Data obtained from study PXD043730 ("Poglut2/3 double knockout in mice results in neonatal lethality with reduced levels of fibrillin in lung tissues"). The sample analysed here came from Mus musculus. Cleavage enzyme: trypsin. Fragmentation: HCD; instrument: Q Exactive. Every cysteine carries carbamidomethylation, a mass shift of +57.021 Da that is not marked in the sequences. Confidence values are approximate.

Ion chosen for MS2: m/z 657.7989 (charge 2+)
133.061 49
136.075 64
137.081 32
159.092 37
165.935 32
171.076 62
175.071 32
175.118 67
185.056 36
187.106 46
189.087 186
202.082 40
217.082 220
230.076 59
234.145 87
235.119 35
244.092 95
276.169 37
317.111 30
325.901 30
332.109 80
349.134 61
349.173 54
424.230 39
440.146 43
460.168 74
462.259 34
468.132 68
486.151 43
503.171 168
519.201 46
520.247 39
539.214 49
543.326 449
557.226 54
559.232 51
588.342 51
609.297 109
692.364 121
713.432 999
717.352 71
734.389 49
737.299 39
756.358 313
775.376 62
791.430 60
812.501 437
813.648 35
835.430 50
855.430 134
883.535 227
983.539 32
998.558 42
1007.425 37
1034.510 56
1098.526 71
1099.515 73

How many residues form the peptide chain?
The peptide is 11 residues long.

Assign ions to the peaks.
m/z 234.145: y2+
m/z 349.173: y3+
m/z 462.259: y4+
m/z 609.297: y5+
m/z 756.358: y6+
m/z 855.430: y7+
m/z 1098.526: y9+
m/z 217.082: b2+
m/z 332.109: b3+
m/z 460.168: b4+
m/z 559.232: b5+
m/z 692.364: y6-CH4SO+
m/z 791.430: y7-CH4SO+
m/z 1034.510: y9-CH4SO+
m/z 189.087: a2+

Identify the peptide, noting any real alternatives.
SEDQVFM[+15.9949]IDSK (confidence 0.99)

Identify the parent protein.
Semaphorin-3C (Sema3c, Q62181), residues 148 to 158.

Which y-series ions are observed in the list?
y2, y3, y4, y5, y6, y7 and y9.

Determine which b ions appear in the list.
b2, b3, b4 and b5.